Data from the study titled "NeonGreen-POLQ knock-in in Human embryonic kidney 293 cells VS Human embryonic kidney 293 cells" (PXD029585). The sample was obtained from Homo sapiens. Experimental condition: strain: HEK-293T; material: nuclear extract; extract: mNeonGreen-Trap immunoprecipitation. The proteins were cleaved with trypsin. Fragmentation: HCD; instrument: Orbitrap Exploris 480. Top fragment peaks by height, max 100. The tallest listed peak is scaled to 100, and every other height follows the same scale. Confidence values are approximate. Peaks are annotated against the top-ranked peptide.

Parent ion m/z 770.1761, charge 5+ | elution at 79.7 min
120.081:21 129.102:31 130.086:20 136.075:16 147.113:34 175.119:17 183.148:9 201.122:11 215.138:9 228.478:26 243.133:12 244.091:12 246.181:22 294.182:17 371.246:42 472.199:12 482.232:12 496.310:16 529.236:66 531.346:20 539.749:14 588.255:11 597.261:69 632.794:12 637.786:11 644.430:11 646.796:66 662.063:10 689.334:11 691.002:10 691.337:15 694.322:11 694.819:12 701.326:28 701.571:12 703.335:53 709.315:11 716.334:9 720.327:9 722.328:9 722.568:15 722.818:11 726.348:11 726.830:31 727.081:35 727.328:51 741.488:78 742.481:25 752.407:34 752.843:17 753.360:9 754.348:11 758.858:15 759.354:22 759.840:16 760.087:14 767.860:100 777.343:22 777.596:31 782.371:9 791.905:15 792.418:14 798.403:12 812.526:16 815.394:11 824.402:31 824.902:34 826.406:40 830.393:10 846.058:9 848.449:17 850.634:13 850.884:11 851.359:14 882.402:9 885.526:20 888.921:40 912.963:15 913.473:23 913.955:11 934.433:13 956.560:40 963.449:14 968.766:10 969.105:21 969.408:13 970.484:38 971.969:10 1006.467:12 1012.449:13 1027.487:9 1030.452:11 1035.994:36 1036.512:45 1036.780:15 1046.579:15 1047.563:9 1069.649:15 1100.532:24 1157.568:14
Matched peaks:
- 147.11: y1 +K
- 246.18: y2 +V
- 531.35: y5 +TAL
- 644.43: y6 +L
- 741.49: y7 +P
- 371.25: y7²⁺
- 812.53: y8 +A
- 1046.58: y10 +CM
- 791.91: y14²⁺
- 848.45: y15²⁺ +L
- 912.96: y16²⁺ +E
- 970.48: y17²⁺ +D
- 1035.99: y18²⁺ +M
- 691.00: y18³⁺
- 1100.53: y19²⁺ +E
- 529.24: b4
- 727.33: b6 +PT
- 826.41: b7 +V
- 963.45: b8 +H
- 482.23: b8²⁺
- 539.75: b9²⁺ +D
- 597.26: b10²⁺ +D
- 646.80: b11²⁺ +V
- 703.34: b12²⁺ +L
- 767.86: b13²⁺ +E
- 824.40: b14²⁺ +L
- 888.92: b15²⁺ +E
- 934.43: b23³⁺
- 968.77: b24³⁺ +C
- 1012.45: b25³⁺ +M
- 129.10: y1-H2O
- 130.09: y1-NH3
- 1027.49: y18-NH3²⁺
- 709.32: b6-H2O
- 588.26: b10-H2O²⁺
- 637.79: b11-H2O²⁺
- 694.32: b12-H2O²⁺
- 694.82: b12-NH3²⁺
- 758.86: b13-H2O²⁺
- 759.35: b13-NH3²⁺
- 815.39: b14-H2O²⁺
- 201.12: int. TV
- 215.14: int. LT
- 243.13: int. LE
- 472.20: int. DELN
- 496.31: int. PLTAL
- 691.34: y18³⁺ M+1
- 824.90: b14²⁺ M+1
- 969.11: b24³⁺ M+1
Call: EQRDPTVHDDVLELEMDELNRHECMAPLTALVK (confidence 99%)
Modifications: none; Molecular formula: C162H264N46O56S3; Calculated monoisotopic mass: 3845.8386 Da; Precursor error: +1.4 ppm; Matched intensity: 60%; Taxon: Homo sapiens; Neutral mass: 3845.844 Da